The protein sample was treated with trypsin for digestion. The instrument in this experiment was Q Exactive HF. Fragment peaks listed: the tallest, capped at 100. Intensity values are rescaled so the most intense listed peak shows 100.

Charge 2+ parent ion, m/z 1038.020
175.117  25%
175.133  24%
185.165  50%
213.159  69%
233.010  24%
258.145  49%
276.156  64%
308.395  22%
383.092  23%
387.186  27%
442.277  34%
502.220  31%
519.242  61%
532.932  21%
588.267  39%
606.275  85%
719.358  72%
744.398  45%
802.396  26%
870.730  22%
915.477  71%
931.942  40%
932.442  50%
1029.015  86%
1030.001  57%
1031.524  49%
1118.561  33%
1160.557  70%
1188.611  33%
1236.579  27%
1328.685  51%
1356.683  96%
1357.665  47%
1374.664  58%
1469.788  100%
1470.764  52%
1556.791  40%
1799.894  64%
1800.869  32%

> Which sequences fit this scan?
VLMEDISSREPVLSNEEK, almost certain

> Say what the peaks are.
1469.788 → b13
1356.683 → b12
1029.015 → precursor-H2O 2+
606.275 → y5
719.358 → y6
915.477 → y8
1160.557 → b10
213.159 → b2
1799.894 → b16
276.156 → y2
519.242 → y4
1374.664 → y12
1470.764 → y13-NH3
1328.685 → a12
932.442 → y16 2+ isotope
185.165 → a2
258.145 → y2-H2O
1031.524 → b9
1357.665 → y12-NH3
744.398 → y13 2+
1556.791 → b14
931.942 → y16 2+
588.267 → b5
502.220 → y4-NH3
387.186 → y3-H2O

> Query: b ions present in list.
b2, b5, b9, b10, b12, b13, b14 and b16.

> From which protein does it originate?
Response regulator aspartate phosphatase (BATR1942_09930, A0ABN3ZBF2), residues 61 to 78.